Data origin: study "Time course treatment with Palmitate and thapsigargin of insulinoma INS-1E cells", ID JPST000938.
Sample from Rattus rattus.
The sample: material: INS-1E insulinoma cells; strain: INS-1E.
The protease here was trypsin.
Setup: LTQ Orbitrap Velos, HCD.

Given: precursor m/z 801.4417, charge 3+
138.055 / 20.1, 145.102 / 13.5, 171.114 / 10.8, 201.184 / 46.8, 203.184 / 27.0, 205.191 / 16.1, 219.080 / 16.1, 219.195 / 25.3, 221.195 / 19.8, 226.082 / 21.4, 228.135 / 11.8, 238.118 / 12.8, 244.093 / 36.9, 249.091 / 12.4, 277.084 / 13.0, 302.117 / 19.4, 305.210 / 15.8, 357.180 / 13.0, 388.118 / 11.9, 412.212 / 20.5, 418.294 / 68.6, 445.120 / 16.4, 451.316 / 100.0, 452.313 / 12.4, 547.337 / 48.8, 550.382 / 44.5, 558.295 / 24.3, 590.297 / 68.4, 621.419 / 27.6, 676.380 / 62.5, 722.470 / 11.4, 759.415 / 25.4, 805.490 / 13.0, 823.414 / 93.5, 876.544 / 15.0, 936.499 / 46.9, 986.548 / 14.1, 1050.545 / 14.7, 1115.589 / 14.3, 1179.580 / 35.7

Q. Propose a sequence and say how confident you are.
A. [+304.2054]-LEEM[+15.9949]INELAVAM[+15.9949]TAVK[+304.2054], high

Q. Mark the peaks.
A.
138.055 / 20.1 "unknown", 145.102 / 13.5 "unknown", 171.114 / 10.8 "internal AV", 201.184 / 46.8 "unknown", 203.184 / 27.0 "unknown", 205.191 / 16.1 "unknown", 219.080 / 16.1 "internal AM[+15.9949]", 219.195 / 25.3 "unknown", 221.195 / 19.8 "unknown", 226.082 / 21.4 "internal NE-H2O", 228.135 / 11.8 "internal IN", 238.118 / 12.8 "unknown", 244.093 / 36.9 "internal NE", 249.091 / 12.4 "internal M[+15.9949]T", 277.084 / 13.0 "internal EM[+15.9949]", 302.117 / 19.4 "unknown", 305.210 / 15.8 "cleaved tag", 357.180 / 13.0 "internal INE", 388.118 / 11.9 "unknown", 412.212 / 20.5 "unknown", 418.294 / 68.6 "b1+", 445.120 / 16.4 "unknown", 451.316 / 100.0 "y1+", 452.313 / 12.4 "y1+ isotope", 547.337 / 48.8 "b2+", 550.382 / 44.5 "y2+", 558.295 / 24.3 "unknown", 590.297 / 68.4 "unknown", 621.419 / 27.6 "y3+", 676.380 / 62.5 "b3+", 722.470 / 11.4 "y4+", 759.415 / 25.4 "b4-CH4SO+", 805.490 / 13.0 "unknown", 823.414 / 93.5 "b4+", 876.544 / 15.0 "y6-CH4SO+", 936.499 / 46.9 "b5+", 986.548 / 14.1 "b6-CH4SO+", 1050.545 / 14.7 "b6+", 1115.589 / 14.3 "b7-CH4SO+", 1179.580 / 35.7 "b7+"

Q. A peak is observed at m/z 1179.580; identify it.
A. Ion: b7+. m/z: 1179.580. Corresponds to the first 7 residues (LEEMINE), charge 1+.

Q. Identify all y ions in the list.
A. y1, y2, y3 and y4.

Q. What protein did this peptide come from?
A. Transmembrane emp24 domain-containing protein 2 (Tmed2, Q63524, Rattus norvegicus), residues 130 to 145 (not unique: other genes encoding it, 1).